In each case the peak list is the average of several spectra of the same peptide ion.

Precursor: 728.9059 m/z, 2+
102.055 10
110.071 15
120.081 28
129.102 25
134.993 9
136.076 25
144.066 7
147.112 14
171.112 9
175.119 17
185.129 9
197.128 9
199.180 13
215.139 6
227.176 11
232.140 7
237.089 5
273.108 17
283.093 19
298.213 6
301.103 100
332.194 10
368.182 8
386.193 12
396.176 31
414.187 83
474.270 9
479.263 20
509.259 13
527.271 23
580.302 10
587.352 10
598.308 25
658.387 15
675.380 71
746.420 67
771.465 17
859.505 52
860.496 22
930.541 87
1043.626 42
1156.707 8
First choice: (ac)-EELLAIAPVFGQK (0.99)
PTMs: acetylation on the N-terminus
Molecular formula: C68H109N15O20
Monoisotopic mass: 1455.7973 Da
Share of listed intensity explained: 85%
Fragment assignments: y1 (147.112), y3 (332.194), y4 (479.263), y6 (675.380), y7 (746.420), y8 (859.505), y9 (930.541), y10 (1043.626), y11 (1156.707), b2 (301.103), b3 (414.187), b4 (527.271), b5 (598.308), y1-18 (129.102), b2-18 (283.093), b3-18 (396.176), b4-18 (509.259), b5-18 (580.302), a1 (144.066), a2 (273.108), a3 (386.193), int. LA (185.129), int. PV (197.128), int. LL-28 (199.180), int. LL (227.176), int. LLA (298.213), imm E (102.055), imm F (120.081), y8 isotope (860.496)

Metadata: The sample material stems from Escherichia coli. Tandem mass spectra were obtained by HCD.